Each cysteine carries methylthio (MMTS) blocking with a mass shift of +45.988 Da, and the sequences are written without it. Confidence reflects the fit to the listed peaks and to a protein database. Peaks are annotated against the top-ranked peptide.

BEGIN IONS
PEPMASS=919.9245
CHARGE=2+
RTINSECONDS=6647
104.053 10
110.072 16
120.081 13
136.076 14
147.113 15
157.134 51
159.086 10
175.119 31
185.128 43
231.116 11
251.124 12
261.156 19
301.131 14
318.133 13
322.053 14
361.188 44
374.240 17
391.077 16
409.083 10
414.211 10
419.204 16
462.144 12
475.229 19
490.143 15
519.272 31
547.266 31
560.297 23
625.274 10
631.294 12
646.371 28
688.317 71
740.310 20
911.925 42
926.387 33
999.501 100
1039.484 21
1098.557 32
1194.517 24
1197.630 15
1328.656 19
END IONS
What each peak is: 147.113 = y(1); 740.310 = y(6); 926.387 = y(7); 185.128 = b(2); 157.134 = a(2); 136.076 = imm Y
Peptide call: AIADSNDLLWDDYEAK (90%)
PTMs: none
Elemental formula: C81H119N19O30
Precursor mass error: -1.4 ppm
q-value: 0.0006
From protein: Bridging integrator 2 (BIN2, Q5ZKL7)
Protein positions: 99-114
Order taken from the database: A1-I2, A3-L9, D11-A15
Likely also present: CGDSVMVVPTLPDEEAK, 2+, precursor 918.41. Ions: 322.053 = b(3); 409.083 = b(4); 688.317 = y(6); 999.501 = y(9); 1197.630 = y(11)

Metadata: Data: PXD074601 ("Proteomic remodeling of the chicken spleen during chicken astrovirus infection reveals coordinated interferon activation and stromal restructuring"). Sample source (organism): Gallus gallus. Experimental condition: strain: specific-pathogen-free White Leghorn; material: spleen; time: 4 days post-infection. Protein digestion was performed with trypsin. Analysis was carried out on Q Exactive.